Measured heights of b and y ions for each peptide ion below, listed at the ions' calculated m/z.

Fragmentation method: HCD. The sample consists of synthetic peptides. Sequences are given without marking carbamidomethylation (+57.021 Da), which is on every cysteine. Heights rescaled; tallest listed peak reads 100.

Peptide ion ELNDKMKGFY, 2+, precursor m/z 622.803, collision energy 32
-----
m/z 1063.5240 (I 12) <b9+>
m/z 1002.4713 (I 81) <y8+>
m/z 916.4557 (I 21) <b8+>
m/z 888.4284 (I 49) <y7+>
m/z 859.4342 (I 13) <b7+>
m/z 773.4014 (I 57) <y6+>
m/z 731.3392 (I 22) <b6+>
m/z 645.3065 (I 61) <y5+>
m/z 600.2988 (I 15) <b5+>
m/z 558.2813 (I 43) <y9++>
m/z 532.2657 (I 41) <b9++>
m/z 514.2660 (I 77) <y4+>
m/z 501.7393 (I 72) <y8++>
m/z 458.7315 (I 10) <b8++>
m/z 444.7178 (I 16) <y7++>
m/z 387.2044 (I 5) <y6++>
m/z 386.1711 (I 5) <y3+>
m/z 329.1496 (I 40) <y2+>
m/z 243.1339 (I 42) <b2+>
m/z 182.0812 (I 100) <y1+>
-----

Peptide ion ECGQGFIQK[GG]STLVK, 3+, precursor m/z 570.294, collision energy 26
-----
m/z 1234.7155 (I 8) <y10+>
m/z 1030.6255 (I 13) <y8+>
m/z 917.5414 (I 37) <y7+>
m/z 792.3345 (I 6) <b7+>
m/z 789.4828 (I 38) <y6+>
m/z 710.4014 (I 100) <y12++>
m/z 681.8906 (I 13) <y11++>
m/z 679.2504 (I 18) <b6+>
m/z 617.8613 (I 82) <y10++>
m/z 589.3506 (I 27) <y9++>
m/z 547.3450 (I 60) <y5+>
m/z 515.8164 (I 60) <y8++>
m/z 460.3130 (I 12) <y4+>
m/z 459.2744 (I 38) <y7++>
m/z 395.2451 (I 45) <y6++>
m/z 359.2653 (I 4) <y3+>
m/z 290.0805 (I 14) <b2+>
m/z 246.1812 (I 19) <y2+>
m/z 147.1128 (I 45) <y1+>
-----

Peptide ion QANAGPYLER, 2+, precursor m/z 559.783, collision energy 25
-----
m/z 990.5003 (I 7) <y9+>
m/z 944.4472 (I 1) <b9+>
m/z 919.4632 (I 48) <y8+>
m/z 815.4046 (I 2) <b8+>
m/z 805.4203 (I 31) <y7+>
m/z 734.3832 (I 100) <y6+>
m/z 677.3617 (I 73) <y5+>
m/z 580.3090 (I 6) <y4+>
m/z 495.7538 (I 2) <y9++>
m/z 460.2352 (I 5) <y8++>
m/z 442.2045 (I 4) <b5+>
m/z 417.2456 (I 18) <y3+>
m/z 403.2138 (I 3) <y7++>
m/z 385.1830 (I 10) <b4+>
m/z 367.6952 (I 4) <y6++>
m/z 339.1845 (I 19) <y5++>
m/z 314.1459 (I 11) <b3+>
m/z 304.1616 (I 18) <y2+>
m/z 200.1030 (I 32) <b2+>
m/z 175.1190 (I 14) <y1+>
-----

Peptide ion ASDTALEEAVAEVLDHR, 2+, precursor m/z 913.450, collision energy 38
-----
m/z 1451.7489 (I 2) <y13+>
m/z 1380.7118 (I 7) <y12+>
m/z 1267.6277 (I 16) <y11+>
m/z 1138.5851 (I 13) <y10+>
m/z 1009.5425 (I 15) <y9+>
m/z 938.5054 (I 12) <y8+>
m/z 839.4370 (I 20) <y7+>
m/z 768.3999 (I 5) <y6+>
m/z 688.3148 (I 2) <b7+>
m/z 639.3573 (I 8) <y5+>
m/z 559.2722 (I 3) <b6+>
m/z 540.2889 (I 4) <y4+>
m/z 446.1881 (I 8) <b5+>
m/z 427.2048 (I 4) <y3+>
m/z 375.1510 (I 10) <b4+>
m/z 312.1779 (I 100) <y2+>
m/z 274.1034 (I 4) <b3+>
m/z 175.1190 (I 26) <y1+>
m/z 159.0764 (I 4) <b2+>
-----

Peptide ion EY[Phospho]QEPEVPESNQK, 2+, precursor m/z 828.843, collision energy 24
-----
m/z 1156.5481 (I 9) <y10+>
m/z 1027.5055 (I 80) <y9+>
m/z 955.3445 (I 30) <b7+>
m/z 856.2761 (I 3) <b6+>
m/z 801.4101 (I 8) <y7+>
m/z 702.3417 (I 100) <y6+>
m/z 642.8069 (I 5) <y11++>
m/z 630.1807 (I 28) <b4+>
m/z 514.2563 (I 2) <y9++>
m/z 501.1381 (I 9) <b3+>
m/z 476.2463 (I 3) <y4+>
m/z 373.0795 (I 6) <b2+>
m/z 147.1128 (I 2) <y1+>
-----

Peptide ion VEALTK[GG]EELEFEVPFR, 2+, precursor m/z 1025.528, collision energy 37
-----
m/z 1821.9381 (I 6) <y14+>
m/z 1637.8170 (I 35) <y12+>
m/z 1536.7693 (I 36) <y11+>
m/z 1294.6313 (I 86) <y10+>
m/z 1165.5887 (I 64) <y9+>
m/z 1036.5463 (I 51) <y8+>
m/z 923.4622 (I 48) <y7+>
m/z 794.4196 (I 46) <y6+>
m/z 647.3511 (I 19) <y5+>
m/z 518.3085 (I 61) <y4+>
m/z 419.2401 (I 100) <y3+>
m/z 413.2395 (I 9) <b4+>
m/z 300.1554 (I 72) <b3+>
m/z 229.1183 (I 91) <b2+>
m/z 175.1190 (I 28) <y1+>
-----

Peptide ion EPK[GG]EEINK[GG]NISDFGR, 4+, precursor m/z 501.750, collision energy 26
-----
m/z 954.4527 (I 1) <b7+>
m/z 808.3948 (I 10) <y7+>
m/z 768.3761 (I 1) <y12++>
m/z 727.3257 (I 2) <b5+>
m/z 712.3624 (I 1) <b10++>
m/z 703.8548 (I 8) <y11++>
m/z 694.3519 (I 14) <y6+>
m/z 655.8204 (I 2) <b9++>
m/z 639.3335 (I 11) <y10++>
m/z 582.7914 (I 35) <y9++>
m/z 581.2678 (I 100) <y5+>
m/z 525.7700 (I 14) <y8++>
m/z 494.2358 (I 83) <y4+>
m/z 469.2405 (I 3) <b3+>
m/z 379.2088 (I 48) <y3+>
m/z 347.6796 (I 3) <y6++>
m/z 291.1375 (I 6) <y5++>
m/z 247.6215 (I 3) <y4++>
m/z 232.1404 (I 16) <y2+>
m/z 190.1080 (I 4) <y3++>
m/z 175.1190 (I 3) <y1+>
-----

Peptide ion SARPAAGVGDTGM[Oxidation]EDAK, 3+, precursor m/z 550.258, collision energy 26
-----
m/z 939.3724 (I 49) <y9+>
m/z 882.4428 (I 10) <b10+>
m/z 882.3510 (I 16) <y8+>
m/z 767.4158 (I 12) <b9+>
m/z 767.3240 (I 24) <y7+>
m/z 716.3121 (I 1) <b15++>
m/z 710.3944 (I 46) <b8+>
m/z 666.2763 (I 40) <y6+>
m/z 611.3260 (I 100) <b7+>
m/z 609.2549 (I 6) <y5+>
m/z 594.2773 (I 1) <b13++>
m/z 554.3045 (I 13) <b6+>
m/z 548.2348 (I 1) <y11++>
m/z 520.7596 (I 2) <b12++>
m/z 519.7241 (I 3) <y10++>
m/z 492.2489 (I 15) <b11++>
m/z 483.2674 (I 3) <b5+>
m/z 470.1898 (I 8) <y9++>
m/z 462.2195 (I 5) <y4+>
m/z 441.7250 (I 4) <b10++>
m/z 441.6791 (I 4) <y8++>
m/z 384.2116 (I 10) <b9++>
m/z 384.1656 (I 17) <y7++>
m/z 355.7008 (I 19) <b8++>
m/z 333.6418 (I 1) <y6++>
m/z 333.1768 (I 3) <y3+>
m/z 315.1775 (I 4) <b3+>
m/z 306.1666 (I 12) <b7++>
m/z 277.6559 (I 2) <b6++>
m/z 218.1499 (I 9) <y2+>
m/z 159.0764 (I 3) <b2+>
m/z 147.1128 (I 4) <y1+>
-----

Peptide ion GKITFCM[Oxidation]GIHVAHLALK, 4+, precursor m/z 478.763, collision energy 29
-----
m/z 1058.6470 (I 4) <y10+>
m/z 911.4114 (I 3) <b8+>
m/z 888.5414 (I 14) <y8+>
m/z 807.4182 (I 44) <y14++>
m/z 791.4051 (I 3) <b14++>
m/z 756.8943 (I 66) <y13++>
m/z 751.4825 (I 15) <y7+>
m/z 734.8630 (I 17) <b13++>
m/z 707.3545 (I 8) <b6+>
m/z 683.3601 (I 100) <y12++>
m/z 666.3336 (I 8) <b12++>
m/z 652.4141 (I 18) <y6+>
m/z 630.8150 (I 5) <b11++>
m/z 603.3448 (I 41) <y11++>
m/z 581.3770 (I 7) <y5+>
m/z 576.3092 (I 13) <y15+++>
m/z 551.6182 (I 4) <b15+++>
m/z 547.3239 (I 16) <b5+>
m/z 538.6146 (I 26) <y14+++>
m/z 529.8271 (I 37) <y10++>
m/z 527.9391 (I 5) <b14+++>
m/z 504.9320 (I 38) <y13+++>
m/z 501.3164 (I 5) <y9++>
m/z 490.2444 (I 6) <b13+++>
m/z 455.9092 (I 20) <y12+++>
m/z 444.7743 (I 42) <y8++>
m/z 444.3181 (I 20) <y4+>
m/z 402.5656 (I 5) <y11+++>
m/z 400.2554 (I 15) <b4+>
m/z 376.2449 (I 5) <y7++>
m/z 354.1809 (I 3) <b6++>
m/z 331.2340 (I 20) <y3+>
m/z 326.7107 (I 2) <y6++>
m/z 299.2078 (I 27) <b3+>
m/z 296.8520 (I 7) <y8+++>
m/z 291.1921 (I 5) <y5++>
m/z 260.1969 (I 17) <y2+>
m/z 222.6627 (I 5) <y4++>
m/z 186.1237 (I 82) <b2+>
m/z 147.1128 (I 30) <y1+>
-----

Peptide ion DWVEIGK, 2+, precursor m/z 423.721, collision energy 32
-----
m/z 731.4086 (I 1) <y6+>
m/z 545.3293 (I 100) <y5+>
m/z 446.2609 (I 36) <y4+>
m/z 401.1819 (I 3) <b3+>
m/z 317.2183 (I 65) <y3+>
m/z 302.1135 (I 44) <b2+>
m/z 204.1343 (I 66) <y2+>
m/z 147.1128 (I 15) <y1+>
-----

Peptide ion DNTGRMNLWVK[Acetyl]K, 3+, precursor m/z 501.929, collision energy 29
-----
m/z 902.4149 (I 7) <b8+>
m/z 829.4930 (I 2) <y6+>
m/z 789.3308 (I 15) <b7+>
m/z 715.4501 (I 7) <y5+>
m/z 694.8770 (I 2) <y11++>
m/z 675.2879 (I 2) <b6+>
m/z 637.8555 (I 100) <y10++>
m/z 602.3661 (I 58) <y4+>
m/z 587.3317 (I 57) <y9++>
m/z 558.8210 (I 2) <y8++>
m/z 544.2474 (I 2) <b5+>
m/z 451.7111 (I 2) <b8++>
m/z 416.2867 (I 64) <y3+>
m/z 358.2287 (I 2) <y5++>
m/z 317.2183 (I 50) <y2+>
m/z 301.6867 (I 8) <y4++>
m/z 230.0771 (I 26) <b2+>
m/z 147.1128 (I 11) <y1+>
-----

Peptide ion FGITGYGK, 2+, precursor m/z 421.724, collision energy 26
-----
m/z 695.3723 (I 97) <y7+>
m/z 638.3508 (I 41) <y6+>
m/z 525.2667 (I 100) <y5+>
m/z 424.2191 (I 34) <y4+>
m/z 419.2289 (I 3) <b4+>
m/z 367.1976 (I 12) <y3+>
m/z 319.6790 (I 4) <y6++>
m/z 318.1812 (I 5) <b3+>
m/z 205.0972 (I 34) <b2+>
m/z 204.1343 (I 21) <y2+>
m/z 147.1128 (I 4) <y1+>
-----